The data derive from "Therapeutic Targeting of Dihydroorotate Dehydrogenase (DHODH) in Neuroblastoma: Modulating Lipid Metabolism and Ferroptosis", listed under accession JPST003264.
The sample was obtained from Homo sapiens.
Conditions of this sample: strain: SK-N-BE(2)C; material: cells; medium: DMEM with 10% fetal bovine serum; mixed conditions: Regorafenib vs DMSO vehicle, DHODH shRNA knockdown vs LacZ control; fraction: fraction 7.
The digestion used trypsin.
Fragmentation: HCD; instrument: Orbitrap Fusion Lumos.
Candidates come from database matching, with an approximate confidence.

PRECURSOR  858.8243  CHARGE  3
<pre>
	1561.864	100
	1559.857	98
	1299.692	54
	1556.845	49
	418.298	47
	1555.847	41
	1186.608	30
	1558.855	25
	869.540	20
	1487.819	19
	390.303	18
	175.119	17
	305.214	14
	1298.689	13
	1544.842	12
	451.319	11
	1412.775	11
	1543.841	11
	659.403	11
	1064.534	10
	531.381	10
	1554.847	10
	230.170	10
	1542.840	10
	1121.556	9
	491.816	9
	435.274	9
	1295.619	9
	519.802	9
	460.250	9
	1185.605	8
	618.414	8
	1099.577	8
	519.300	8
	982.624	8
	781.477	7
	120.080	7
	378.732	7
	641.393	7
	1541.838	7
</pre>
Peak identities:
175.119 y1
460.250 y4
1064.534 y10
1121.556 y11
1295.619 y13
418.298 b1
659.403 b4
869.540 b6
982.624 b7
641.393 b4-H2O
390.303 a1
120.080 immonium F
305.214 whole tag
Shortlist: {"[TMTpro]-LPGSPLILIASSGPSSSVFPTSR": "90%"}
PTMs: a TMTpro tag on the N-terminus
Theoretical neutral mass: 2573.4389 Da
Precursor error: +4.7 ppm
Cleavages seen: 9 of 22
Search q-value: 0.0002
Protein: KAT8 regulatory NSL complex subunit 3 (KANSL3, Q9P2N6)
Order not shown by the fragments: P2-S4, P5-L6, L8-A10, P14-F19, P20-S22